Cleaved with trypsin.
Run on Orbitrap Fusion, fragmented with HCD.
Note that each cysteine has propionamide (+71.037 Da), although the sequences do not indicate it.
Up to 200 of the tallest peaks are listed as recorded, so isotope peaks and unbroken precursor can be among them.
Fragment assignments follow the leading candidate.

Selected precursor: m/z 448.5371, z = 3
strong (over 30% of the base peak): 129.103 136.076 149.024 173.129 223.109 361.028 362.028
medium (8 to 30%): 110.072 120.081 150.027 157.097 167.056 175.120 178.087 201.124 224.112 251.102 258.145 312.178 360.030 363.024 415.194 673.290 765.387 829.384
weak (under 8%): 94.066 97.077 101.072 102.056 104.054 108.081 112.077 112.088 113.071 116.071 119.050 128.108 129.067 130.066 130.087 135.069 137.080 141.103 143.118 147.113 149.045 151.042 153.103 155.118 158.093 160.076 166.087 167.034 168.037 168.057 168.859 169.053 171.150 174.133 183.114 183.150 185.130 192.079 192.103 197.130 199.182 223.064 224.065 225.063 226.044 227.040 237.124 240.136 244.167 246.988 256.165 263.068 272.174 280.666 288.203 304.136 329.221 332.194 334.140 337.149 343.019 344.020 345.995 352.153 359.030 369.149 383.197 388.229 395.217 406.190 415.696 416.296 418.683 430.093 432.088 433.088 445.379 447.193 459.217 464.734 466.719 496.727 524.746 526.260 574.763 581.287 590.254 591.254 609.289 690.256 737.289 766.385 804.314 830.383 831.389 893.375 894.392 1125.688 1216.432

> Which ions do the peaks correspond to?
104.05 Imm-M; 110.07 Imm-H; 112.09 Imm-R-17; 136.08 Imm-Y; 137.08 Imm-Y+i; 158.09 y1-17; 175.12 y1; 223.11 a2; 224.11 a2+i; 240.14 int. TVG-18; 251.10 b2; 256.17 int. VGV; 258.15 int. TVG; 312.18 y2; 334.14 b3-18; 337.15 y5-64(2+); 352.15 b3; 369.15 y5(2+); 395.22 y3-64; 418.68 y6(2+); 459.22 y3; 496.73 y8(2+); 590.25 y4; 591.25 y4+i; 673.29 y5-64; 737.29 y5; 829.38 y7-64; 830.38 y7-64+i; 831.39 y7-64+2i; 893.38 y7

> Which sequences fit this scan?
1) SYTVGVM[Oxidation]MM[Oxidation]HR [85%]
2) SYTVGVM[Oxidation]M[Oxidation]MHR [10%]
Too few site-determining ions to place the modification firmly.